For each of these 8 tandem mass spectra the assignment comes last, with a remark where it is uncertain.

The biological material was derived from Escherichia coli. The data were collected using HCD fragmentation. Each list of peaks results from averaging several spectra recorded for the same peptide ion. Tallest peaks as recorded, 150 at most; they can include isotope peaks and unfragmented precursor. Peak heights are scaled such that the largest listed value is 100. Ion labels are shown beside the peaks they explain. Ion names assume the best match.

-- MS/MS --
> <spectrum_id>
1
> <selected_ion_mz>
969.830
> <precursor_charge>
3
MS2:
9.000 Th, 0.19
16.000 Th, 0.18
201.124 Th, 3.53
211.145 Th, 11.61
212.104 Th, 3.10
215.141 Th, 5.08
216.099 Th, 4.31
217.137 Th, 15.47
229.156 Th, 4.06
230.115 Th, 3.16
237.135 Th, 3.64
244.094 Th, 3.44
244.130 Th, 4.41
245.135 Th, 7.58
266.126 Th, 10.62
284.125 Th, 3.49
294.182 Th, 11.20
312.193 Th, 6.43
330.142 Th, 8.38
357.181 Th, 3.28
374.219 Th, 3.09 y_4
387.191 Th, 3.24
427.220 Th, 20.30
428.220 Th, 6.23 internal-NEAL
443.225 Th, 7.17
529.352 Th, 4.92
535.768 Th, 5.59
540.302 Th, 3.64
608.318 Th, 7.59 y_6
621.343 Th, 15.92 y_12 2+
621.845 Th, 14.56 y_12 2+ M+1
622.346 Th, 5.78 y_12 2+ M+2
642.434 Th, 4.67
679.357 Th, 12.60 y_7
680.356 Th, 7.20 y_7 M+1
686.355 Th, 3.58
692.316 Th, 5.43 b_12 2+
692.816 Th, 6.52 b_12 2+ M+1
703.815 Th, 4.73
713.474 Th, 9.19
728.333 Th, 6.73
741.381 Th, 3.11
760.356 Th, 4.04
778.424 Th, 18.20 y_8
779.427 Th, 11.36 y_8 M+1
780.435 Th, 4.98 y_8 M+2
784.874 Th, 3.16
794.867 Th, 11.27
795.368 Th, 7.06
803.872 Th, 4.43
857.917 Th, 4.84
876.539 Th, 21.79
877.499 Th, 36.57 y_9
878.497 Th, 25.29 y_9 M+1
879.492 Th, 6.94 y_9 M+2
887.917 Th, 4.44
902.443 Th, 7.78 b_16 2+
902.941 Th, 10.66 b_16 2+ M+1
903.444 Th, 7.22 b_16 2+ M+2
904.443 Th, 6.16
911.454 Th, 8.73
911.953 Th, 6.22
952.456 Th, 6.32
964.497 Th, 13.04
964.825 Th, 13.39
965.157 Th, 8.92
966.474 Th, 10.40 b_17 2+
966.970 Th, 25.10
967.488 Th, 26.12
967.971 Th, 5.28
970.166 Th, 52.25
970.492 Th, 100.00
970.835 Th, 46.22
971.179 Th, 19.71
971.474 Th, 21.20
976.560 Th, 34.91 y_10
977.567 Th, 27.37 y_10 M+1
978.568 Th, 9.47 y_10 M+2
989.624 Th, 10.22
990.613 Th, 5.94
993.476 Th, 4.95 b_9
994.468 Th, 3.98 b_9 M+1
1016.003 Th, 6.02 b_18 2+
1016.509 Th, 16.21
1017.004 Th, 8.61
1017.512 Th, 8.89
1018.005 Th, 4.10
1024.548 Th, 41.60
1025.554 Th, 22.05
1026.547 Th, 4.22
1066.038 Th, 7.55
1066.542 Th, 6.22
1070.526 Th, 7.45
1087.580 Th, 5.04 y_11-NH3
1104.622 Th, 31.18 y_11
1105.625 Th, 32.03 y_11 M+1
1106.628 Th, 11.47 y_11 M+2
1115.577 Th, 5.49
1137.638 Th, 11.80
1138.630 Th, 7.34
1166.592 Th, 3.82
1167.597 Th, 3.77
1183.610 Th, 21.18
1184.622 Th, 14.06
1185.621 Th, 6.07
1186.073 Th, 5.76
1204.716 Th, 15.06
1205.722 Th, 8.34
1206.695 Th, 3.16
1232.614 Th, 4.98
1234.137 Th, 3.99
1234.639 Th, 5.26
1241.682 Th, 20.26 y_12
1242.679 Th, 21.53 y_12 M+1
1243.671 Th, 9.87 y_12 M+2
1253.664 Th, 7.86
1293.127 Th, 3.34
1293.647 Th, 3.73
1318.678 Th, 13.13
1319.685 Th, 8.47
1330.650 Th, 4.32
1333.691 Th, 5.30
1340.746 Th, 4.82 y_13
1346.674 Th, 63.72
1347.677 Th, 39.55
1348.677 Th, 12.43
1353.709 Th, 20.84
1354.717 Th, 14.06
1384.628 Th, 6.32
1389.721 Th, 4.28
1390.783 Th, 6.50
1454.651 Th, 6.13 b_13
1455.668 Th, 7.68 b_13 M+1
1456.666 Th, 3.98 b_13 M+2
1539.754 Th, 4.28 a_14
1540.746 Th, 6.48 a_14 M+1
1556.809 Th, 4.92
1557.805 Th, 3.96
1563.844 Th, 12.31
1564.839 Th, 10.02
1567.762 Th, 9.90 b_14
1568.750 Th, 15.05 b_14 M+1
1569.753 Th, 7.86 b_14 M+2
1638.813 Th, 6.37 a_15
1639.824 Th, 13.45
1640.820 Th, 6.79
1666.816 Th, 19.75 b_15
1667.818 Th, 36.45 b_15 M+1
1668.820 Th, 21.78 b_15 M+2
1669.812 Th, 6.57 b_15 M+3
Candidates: {"VSETTFGRDFNEALVHQVVVAYAAGAR": "probable, 90%"}
Modifications: none; Calculated monoisotopic mass: 2906.4675 Da; Protein's organism: Escherichia coli

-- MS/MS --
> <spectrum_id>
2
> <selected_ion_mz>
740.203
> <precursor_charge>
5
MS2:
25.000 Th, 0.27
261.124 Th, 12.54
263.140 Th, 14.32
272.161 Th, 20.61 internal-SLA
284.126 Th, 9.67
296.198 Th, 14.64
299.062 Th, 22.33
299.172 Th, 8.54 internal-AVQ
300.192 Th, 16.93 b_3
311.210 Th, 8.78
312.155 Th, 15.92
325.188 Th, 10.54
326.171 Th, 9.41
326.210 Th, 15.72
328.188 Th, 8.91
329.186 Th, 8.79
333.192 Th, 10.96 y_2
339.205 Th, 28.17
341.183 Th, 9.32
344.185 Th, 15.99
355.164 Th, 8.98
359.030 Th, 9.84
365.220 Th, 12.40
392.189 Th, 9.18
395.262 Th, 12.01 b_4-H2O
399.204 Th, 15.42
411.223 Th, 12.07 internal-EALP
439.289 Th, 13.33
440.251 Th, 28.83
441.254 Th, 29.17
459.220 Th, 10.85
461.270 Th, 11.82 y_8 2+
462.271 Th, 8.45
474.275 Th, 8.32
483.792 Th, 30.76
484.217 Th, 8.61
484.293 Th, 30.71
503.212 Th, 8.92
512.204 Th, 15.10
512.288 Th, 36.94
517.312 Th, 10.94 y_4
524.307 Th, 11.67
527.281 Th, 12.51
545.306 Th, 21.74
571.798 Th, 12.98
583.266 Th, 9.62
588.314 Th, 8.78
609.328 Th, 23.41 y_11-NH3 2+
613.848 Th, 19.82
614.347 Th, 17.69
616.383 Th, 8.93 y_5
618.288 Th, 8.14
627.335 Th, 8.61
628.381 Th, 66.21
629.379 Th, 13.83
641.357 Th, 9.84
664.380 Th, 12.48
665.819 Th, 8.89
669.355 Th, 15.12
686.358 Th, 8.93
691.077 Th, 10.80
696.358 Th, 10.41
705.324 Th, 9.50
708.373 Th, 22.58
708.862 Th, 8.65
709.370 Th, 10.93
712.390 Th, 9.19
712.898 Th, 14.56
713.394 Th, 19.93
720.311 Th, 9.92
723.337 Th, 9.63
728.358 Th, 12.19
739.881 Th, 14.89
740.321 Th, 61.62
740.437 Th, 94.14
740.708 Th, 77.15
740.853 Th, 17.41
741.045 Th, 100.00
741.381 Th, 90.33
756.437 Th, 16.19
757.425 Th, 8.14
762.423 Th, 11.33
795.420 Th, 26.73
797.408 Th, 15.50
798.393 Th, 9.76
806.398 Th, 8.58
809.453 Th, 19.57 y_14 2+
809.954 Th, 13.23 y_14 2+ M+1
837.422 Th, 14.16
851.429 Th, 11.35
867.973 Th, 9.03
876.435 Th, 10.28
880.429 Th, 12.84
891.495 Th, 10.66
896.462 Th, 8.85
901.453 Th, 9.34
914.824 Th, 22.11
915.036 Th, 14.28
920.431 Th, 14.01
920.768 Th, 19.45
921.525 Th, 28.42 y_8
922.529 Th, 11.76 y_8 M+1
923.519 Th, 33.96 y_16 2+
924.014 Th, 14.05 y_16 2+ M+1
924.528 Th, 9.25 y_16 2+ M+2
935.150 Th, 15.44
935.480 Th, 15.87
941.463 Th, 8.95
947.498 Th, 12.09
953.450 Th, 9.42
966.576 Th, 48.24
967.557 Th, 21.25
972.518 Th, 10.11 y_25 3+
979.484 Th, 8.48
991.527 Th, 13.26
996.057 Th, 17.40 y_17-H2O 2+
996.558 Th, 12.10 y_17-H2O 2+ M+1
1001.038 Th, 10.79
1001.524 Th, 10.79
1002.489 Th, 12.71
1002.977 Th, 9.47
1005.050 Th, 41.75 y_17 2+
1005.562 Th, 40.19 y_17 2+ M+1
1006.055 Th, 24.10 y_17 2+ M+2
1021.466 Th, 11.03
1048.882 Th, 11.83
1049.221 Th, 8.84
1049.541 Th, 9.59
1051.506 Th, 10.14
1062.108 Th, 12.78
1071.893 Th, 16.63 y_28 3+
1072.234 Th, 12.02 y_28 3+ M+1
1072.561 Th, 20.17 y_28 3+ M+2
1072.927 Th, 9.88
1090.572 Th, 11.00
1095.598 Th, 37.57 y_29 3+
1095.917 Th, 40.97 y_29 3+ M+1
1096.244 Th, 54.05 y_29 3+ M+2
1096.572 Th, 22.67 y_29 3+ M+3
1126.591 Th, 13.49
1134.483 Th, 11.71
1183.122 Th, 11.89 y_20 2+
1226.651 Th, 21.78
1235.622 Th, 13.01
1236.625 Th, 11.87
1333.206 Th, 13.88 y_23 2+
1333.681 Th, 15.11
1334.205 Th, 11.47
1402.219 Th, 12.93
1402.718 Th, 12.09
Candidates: {"VLSLAAVQLHGNEDQLYIDNLREALPAHVAIWK": "probable, 90%"}
Modifications: none; Calculated monoisotopic mass: 3695.9788 Da

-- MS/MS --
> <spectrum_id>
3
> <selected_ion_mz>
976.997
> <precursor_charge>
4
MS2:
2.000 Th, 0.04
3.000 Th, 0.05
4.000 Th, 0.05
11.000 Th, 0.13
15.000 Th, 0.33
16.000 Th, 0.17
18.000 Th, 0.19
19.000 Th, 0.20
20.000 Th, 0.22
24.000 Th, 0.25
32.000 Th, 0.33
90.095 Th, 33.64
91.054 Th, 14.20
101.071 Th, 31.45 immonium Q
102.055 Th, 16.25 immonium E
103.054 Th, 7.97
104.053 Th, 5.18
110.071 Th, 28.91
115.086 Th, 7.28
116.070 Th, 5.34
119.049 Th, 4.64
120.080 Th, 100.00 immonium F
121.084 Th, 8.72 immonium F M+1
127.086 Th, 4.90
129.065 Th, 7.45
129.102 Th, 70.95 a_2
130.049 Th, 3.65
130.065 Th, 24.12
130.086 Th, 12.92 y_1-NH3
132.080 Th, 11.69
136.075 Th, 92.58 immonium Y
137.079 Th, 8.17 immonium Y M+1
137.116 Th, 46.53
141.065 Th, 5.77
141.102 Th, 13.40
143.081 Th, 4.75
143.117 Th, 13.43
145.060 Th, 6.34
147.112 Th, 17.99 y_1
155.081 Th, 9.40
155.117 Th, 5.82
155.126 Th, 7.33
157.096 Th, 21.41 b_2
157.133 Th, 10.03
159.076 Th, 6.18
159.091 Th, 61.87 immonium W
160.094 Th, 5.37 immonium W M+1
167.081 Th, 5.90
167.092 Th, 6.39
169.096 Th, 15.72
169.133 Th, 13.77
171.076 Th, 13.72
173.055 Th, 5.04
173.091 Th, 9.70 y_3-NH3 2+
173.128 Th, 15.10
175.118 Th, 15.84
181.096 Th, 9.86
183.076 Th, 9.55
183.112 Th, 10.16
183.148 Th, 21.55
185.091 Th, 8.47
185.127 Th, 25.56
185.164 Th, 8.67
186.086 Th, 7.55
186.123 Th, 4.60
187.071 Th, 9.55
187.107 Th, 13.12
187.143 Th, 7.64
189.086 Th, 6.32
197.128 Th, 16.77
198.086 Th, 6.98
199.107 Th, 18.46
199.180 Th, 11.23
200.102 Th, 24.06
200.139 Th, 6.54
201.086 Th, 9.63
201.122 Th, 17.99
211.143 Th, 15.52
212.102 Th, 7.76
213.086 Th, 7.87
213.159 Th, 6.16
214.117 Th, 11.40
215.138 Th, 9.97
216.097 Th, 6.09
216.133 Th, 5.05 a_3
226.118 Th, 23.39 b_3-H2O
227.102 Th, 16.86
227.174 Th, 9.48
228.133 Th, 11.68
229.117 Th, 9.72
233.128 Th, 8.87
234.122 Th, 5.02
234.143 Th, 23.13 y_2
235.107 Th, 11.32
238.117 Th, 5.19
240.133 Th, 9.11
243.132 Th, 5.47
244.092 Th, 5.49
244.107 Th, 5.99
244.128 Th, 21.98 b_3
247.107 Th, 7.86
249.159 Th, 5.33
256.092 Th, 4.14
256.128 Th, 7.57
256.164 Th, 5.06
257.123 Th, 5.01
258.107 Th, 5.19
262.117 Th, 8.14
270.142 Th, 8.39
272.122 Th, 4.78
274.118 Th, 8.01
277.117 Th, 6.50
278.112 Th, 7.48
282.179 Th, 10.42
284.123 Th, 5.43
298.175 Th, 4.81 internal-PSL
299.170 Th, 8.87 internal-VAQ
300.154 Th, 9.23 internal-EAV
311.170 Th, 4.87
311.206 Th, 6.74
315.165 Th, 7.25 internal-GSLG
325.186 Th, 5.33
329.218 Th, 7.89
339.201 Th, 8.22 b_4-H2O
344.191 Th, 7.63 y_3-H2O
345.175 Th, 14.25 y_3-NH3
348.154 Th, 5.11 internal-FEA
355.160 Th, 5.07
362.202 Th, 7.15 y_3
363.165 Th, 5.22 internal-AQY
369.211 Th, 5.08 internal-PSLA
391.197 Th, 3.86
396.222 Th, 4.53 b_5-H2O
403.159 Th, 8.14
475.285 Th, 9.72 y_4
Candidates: {"VGSLGWANKAQN[+0.9840]FEAVAQYQFDFGLRPSLAYLQSK": "outside chance, 35%", "VGSLGWAN[+0.9840]KAQNFEAVAQYQFDFGLRPSLAYLQSK": "outside chance, 25%", "other": "uncertain, 40%"}

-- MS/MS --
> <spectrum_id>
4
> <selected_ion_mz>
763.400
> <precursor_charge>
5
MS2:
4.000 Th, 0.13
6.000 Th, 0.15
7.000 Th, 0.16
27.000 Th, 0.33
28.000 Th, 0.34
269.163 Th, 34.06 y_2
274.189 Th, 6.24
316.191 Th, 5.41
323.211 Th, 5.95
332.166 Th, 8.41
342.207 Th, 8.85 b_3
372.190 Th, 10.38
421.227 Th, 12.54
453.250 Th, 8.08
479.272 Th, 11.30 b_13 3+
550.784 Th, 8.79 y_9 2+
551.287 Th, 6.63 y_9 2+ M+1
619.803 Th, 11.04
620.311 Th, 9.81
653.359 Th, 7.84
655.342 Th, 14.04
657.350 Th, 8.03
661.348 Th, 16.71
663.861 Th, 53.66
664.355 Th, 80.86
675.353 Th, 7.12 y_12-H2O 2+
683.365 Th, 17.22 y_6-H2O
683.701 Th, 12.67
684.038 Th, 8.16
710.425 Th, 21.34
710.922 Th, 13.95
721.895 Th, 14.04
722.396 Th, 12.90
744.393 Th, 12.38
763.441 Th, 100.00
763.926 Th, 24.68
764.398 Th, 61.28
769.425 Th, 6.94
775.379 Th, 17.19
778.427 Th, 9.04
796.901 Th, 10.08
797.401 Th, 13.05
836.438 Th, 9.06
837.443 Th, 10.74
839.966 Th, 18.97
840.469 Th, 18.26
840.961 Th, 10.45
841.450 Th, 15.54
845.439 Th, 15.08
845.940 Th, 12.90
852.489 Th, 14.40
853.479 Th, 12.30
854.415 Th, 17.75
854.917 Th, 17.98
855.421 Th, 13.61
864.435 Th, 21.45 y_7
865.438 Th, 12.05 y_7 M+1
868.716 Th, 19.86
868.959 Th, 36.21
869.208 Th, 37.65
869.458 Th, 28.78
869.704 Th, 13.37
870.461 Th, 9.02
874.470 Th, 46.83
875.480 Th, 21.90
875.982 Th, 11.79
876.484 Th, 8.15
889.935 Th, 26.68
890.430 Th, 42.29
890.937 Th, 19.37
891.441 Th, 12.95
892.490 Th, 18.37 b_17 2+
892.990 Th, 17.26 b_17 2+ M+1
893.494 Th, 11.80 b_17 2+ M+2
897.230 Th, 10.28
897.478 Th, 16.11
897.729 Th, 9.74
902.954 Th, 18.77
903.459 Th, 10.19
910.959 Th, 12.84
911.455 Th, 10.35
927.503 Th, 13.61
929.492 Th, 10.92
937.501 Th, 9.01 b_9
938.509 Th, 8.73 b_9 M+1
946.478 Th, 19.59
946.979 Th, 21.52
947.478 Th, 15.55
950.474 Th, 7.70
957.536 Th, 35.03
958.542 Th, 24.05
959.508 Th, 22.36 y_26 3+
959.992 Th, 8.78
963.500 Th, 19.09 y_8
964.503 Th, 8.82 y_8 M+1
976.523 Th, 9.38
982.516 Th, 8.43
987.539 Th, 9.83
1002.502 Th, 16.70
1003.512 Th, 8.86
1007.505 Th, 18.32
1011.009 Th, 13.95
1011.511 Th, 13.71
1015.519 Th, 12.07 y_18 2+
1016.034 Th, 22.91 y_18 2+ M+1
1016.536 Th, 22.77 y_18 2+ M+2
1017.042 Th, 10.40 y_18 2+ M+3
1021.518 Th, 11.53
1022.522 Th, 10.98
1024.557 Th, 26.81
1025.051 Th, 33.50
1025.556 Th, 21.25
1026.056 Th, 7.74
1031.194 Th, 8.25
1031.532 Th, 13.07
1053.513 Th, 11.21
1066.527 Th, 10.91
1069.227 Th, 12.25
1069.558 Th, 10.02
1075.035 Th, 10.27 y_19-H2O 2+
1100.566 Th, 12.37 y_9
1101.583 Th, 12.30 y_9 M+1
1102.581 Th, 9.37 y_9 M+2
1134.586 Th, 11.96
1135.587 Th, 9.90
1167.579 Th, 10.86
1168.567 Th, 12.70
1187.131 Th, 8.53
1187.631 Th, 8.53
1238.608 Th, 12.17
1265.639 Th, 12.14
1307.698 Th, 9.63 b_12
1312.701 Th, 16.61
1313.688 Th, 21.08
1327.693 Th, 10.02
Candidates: {"VELPGGRLDIAWKGPGHPLYMTGPAVHVYDGFIHL": "probable, 90%"}
Modifications: none; Calculated monoisotopic mass: 3811.9661 Da; Protein's organism: Escherichia coli

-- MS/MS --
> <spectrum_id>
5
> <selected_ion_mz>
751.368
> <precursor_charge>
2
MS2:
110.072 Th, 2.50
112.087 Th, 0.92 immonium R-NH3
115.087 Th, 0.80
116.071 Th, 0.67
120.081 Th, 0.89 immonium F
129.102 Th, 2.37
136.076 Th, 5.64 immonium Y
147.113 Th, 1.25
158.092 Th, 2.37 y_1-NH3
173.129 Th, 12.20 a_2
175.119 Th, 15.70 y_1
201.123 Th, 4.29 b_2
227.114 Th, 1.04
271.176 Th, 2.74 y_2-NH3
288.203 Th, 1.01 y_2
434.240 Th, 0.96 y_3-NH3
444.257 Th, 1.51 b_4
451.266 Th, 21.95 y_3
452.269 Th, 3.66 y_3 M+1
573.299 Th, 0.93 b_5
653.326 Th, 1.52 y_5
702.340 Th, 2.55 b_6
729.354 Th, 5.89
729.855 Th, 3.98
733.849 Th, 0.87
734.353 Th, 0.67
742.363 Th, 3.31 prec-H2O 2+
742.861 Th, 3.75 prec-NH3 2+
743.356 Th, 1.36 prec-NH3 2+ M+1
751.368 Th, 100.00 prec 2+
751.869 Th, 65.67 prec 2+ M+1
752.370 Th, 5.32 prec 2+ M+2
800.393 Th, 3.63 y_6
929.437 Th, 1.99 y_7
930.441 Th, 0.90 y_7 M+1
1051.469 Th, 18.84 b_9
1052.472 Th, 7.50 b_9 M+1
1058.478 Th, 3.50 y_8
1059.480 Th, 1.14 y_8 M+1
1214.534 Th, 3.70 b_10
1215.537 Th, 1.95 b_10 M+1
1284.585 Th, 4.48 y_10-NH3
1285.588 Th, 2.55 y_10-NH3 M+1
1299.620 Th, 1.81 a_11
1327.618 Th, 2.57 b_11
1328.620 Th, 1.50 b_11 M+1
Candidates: {"TVSREEFSDYLR": "secure, 99%"}
Modifications: none; Calculated monoisotopic mass: 1500.7209 Da

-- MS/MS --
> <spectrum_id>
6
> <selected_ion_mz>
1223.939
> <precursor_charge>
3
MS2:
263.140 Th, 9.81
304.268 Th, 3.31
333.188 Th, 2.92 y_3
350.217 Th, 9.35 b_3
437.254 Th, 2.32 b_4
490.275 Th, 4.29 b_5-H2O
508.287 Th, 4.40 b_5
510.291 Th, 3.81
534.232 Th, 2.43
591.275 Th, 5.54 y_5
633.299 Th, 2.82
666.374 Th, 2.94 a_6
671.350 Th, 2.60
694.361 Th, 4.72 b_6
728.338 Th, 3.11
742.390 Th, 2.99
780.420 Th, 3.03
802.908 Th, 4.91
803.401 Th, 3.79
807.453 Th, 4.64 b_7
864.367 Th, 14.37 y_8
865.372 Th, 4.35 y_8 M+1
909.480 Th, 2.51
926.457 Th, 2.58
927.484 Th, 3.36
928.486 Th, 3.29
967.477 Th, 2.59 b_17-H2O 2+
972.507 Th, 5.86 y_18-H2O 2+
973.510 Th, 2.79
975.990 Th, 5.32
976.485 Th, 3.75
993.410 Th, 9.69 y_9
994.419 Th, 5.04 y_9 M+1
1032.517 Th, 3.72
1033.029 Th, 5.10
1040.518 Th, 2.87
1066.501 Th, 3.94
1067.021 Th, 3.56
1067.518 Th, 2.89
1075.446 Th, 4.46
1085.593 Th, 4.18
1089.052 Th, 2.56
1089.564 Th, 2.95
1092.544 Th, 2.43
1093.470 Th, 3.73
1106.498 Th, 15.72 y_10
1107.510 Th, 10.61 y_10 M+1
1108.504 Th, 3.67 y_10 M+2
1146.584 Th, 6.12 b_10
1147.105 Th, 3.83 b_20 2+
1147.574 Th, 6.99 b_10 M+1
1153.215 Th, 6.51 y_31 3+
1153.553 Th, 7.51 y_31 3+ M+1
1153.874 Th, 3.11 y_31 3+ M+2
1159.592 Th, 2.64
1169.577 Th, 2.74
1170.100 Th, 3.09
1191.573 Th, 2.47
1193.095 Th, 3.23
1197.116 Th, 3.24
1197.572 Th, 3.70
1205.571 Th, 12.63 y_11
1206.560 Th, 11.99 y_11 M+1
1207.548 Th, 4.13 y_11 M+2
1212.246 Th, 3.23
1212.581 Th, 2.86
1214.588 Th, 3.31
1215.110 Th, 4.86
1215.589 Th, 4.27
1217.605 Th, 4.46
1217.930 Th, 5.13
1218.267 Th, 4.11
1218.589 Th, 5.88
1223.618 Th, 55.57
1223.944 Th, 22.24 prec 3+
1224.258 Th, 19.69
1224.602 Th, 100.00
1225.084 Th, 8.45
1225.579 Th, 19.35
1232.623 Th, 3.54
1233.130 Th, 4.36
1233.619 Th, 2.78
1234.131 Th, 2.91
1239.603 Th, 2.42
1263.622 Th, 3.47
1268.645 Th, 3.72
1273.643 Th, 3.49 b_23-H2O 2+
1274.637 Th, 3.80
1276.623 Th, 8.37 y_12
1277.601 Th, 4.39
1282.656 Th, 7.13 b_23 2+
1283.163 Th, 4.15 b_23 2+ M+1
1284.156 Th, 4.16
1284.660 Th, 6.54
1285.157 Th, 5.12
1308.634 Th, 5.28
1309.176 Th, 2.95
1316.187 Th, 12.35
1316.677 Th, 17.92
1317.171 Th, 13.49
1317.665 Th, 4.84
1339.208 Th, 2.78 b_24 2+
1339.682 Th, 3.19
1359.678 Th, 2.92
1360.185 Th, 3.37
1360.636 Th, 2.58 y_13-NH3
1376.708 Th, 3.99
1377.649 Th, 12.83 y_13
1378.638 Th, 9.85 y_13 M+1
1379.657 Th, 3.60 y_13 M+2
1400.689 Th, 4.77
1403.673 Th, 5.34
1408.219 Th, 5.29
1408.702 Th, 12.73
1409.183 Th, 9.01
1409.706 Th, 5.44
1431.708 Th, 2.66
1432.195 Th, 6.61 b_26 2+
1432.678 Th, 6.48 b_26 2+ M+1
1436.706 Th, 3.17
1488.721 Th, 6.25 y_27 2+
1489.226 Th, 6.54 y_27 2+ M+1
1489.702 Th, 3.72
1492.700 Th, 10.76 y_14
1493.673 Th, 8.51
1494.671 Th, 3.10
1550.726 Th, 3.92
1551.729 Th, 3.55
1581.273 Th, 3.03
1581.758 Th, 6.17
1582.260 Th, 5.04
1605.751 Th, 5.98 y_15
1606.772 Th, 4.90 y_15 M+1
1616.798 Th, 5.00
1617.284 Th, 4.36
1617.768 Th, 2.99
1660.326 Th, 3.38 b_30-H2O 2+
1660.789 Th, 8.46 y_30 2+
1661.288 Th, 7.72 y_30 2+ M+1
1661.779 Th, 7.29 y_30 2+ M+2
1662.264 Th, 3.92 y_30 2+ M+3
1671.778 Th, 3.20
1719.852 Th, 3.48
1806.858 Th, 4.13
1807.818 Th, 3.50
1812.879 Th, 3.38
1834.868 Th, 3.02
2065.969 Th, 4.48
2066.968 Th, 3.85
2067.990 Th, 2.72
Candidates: {"VLHSAWLN[+0.9840]SHYQTGLKN[+0.9840]LLDTAVLEGTDEESAR": "secure, 98%"}
Modifications: deamidation on N8 and deamidation on N17; Calculated monoisotopic mass: 3668.7958 Da; Protein's organism: Escherichia coli

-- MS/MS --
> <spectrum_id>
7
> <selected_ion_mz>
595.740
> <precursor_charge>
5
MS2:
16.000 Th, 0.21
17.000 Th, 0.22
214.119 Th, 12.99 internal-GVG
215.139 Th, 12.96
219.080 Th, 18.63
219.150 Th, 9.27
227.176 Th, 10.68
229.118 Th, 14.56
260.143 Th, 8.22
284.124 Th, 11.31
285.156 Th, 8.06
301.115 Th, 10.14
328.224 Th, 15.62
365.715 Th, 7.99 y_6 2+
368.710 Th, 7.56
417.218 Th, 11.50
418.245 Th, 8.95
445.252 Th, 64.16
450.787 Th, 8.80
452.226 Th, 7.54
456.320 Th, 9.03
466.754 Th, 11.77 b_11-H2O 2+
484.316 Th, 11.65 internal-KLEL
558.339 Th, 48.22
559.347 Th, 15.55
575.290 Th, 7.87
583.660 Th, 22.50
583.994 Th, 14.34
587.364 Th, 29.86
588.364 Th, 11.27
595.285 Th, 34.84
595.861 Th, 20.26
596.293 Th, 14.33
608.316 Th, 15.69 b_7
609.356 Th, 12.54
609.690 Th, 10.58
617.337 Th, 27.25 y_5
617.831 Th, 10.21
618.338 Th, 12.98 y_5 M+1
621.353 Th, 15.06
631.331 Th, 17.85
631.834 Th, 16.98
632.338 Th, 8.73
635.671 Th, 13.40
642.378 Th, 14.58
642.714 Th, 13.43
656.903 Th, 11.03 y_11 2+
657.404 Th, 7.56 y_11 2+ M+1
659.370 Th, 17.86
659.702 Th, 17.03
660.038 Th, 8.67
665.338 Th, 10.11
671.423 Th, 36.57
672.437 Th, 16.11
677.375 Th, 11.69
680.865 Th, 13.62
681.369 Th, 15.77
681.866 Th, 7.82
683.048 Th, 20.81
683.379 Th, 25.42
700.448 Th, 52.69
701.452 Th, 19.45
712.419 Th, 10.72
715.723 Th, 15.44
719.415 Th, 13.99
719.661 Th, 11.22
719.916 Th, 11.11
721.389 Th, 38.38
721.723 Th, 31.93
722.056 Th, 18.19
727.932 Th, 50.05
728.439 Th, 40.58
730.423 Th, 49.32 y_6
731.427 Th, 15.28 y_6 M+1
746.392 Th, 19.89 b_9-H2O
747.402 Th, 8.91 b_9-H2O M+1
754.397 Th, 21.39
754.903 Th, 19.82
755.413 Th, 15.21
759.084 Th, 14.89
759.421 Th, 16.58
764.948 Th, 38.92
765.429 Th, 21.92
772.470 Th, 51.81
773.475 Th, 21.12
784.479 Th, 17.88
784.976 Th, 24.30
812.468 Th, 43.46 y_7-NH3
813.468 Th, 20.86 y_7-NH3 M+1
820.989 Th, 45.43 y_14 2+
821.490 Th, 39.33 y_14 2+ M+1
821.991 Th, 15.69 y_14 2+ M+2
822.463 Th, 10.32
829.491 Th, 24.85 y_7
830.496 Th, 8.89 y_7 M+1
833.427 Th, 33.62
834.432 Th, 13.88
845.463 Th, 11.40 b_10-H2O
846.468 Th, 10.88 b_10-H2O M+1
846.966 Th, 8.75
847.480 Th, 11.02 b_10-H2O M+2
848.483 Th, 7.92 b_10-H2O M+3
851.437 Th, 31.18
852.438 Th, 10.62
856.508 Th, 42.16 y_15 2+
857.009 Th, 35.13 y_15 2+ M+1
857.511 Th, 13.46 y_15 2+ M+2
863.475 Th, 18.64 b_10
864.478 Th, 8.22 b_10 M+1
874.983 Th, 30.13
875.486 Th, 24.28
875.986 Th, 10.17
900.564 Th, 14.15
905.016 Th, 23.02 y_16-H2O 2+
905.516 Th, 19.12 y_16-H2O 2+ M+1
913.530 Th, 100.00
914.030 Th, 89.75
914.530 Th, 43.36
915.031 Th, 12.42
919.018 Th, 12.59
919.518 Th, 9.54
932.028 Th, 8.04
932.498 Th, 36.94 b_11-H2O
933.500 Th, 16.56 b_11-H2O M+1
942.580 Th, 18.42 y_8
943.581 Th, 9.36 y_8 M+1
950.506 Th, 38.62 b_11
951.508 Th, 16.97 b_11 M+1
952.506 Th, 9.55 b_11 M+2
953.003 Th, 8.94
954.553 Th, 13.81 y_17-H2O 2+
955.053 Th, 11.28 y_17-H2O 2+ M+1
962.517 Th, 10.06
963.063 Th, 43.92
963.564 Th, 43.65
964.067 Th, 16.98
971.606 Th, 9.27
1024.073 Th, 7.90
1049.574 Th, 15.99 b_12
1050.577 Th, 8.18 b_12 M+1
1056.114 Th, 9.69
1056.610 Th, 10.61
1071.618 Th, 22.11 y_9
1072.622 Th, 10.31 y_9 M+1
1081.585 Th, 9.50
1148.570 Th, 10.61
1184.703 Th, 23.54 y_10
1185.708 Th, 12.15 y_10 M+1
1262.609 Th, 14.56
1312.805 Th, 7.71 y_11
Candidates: {"VSGGLHGVGVSVVN[+0.9840]ALSQKLELVIQREGK": "probable, 90%"}
Modifications: deamidation on N14; Calculated monoisotopic mass: 2973.6611 Da; Protein's organism: Escherichia coli

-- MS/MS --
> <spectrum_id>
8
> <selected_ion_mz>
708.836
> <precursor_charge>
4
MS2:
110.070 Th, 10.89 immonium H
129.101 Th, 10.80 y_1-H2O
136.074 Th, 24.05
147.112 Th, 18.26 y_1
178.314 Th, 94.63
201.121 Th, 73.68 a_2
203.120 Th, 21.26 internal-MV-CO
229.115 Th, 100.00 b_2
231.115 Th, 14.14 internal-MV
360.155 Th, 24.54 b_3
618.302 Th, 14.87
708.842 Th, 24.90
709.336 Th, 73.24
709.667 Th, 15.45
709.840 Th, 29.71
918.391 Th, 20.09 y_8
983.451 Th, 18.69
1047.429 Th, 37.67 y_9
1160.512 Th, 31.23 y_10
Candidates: {"VEMVQIVRPEDSM[+15.9949]AALEEM[+15.9949]TGHAEK": "probable, 85%", "VEM[+15.9949]VQIVRPEDSMAALEEM[+15.9949]TGHAEK": "outside chance, 5%"}
Modifications: oxidation on M13 and oxidation on M19; Calculated monoisotopic mass: 2831.3140 Da; Protein's organism: Escherichia coli